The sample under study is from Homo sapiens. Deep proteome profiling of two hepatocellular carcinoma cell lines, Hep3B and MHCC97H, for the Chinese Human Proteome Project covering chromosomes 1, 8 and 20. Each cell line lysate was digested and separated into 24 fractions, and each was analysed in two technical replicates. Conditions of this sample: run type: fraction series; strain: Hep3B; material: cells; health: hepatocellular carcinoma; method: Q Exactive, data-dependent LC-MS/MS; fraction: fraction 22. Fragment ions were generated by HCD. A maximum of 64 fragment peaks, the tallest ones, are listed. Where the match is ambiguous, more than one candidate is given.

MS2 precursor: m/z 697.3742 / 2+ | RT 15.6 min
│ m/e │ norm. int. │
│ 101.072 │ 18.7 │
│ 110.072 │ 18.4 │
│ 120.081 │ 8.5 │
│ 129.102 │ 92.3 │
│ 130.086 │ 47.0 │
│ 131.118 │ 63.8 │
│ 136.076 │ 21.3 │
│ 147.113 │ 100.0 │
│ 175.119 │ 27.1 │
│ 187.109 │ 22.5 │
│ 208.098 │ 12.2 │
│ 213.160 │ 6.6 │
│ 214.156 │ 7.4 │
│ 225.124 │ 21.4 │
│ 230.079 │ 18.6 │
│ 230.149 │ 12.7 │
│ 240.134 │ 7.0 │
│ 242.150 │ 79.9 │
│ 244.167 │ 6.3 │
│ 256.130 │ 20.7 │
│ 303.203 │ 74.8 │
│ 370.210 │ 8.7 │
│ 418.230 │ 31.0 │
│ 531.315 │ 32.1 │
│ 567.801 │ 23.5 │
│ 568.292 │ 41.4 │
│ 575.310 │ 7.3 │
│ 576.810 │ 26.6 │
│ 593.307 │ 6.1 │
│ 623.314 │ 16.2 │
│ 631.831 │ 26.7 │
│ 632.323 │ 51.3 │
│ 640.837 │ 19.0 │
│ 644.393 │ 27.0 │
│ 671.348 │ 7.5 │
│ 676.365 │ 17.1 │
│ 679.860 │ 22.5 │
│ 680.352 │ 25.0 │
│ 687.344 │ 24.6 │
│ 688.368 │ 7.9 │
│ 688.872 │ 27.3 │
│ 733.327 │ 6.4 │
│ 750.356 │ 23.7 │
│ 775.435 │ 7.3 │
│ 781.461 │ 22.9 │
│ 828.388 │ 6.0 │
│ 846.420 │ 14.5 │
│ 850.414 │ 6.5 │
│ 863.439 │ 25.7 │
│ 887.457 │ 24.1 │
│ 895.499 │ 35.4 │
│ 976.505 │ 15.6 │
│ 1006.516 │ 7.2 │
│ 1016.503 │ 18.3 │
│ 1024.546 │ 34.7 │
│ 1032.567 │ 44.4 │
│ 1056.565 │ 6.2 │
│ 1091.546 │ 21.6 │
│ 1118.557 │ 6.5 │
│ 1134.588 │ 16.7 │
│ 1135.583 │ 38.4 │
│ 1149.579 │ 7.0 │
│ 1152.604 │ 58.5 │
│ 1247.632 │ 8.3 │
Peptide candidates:
#1 LQQENHIIDGVK [0.99]
Monoisotopic mass: 1392.7361 Da | Share of listed intensity explained: 68% | Cleavages seen: 10 of 11 | Neutral mass: 1392.734 Da
Fragment assignments: 147.113 y1 | 129.102 y1-H2O | 242.150 b2 | 303.203 y3 | 1152.604 y10 | 632.323 y11-NH3^2 | 130.086 y1-NH3 | 568.292 y10-NH3^2 | 1135.583 y10-NH3 | 895.499 y8 | 1024.546 y9 | 531.315 y5 | 418.230 y4 | 688.872 parent-NH3^2 | 644.393 y6 | 631.831 y11-H2O^2 | 576.810 y10^2 | 863.439 b7 | 750.356 b6 | 567.801 y10-H2O^2 | 781.461 y7 | 1091.546 b9 | 225.124 b2-NH3 | 640.837 y11^2 | 101.072 immonium Q | 110.072 immonium H | 1134.588 y10-H2O | 846.420 b7-NH3 | 370.210 b3 | 1247.632 b11 | 688.368 parent-H2O^2 | 214.156 a2 | 733.327 b6-NH3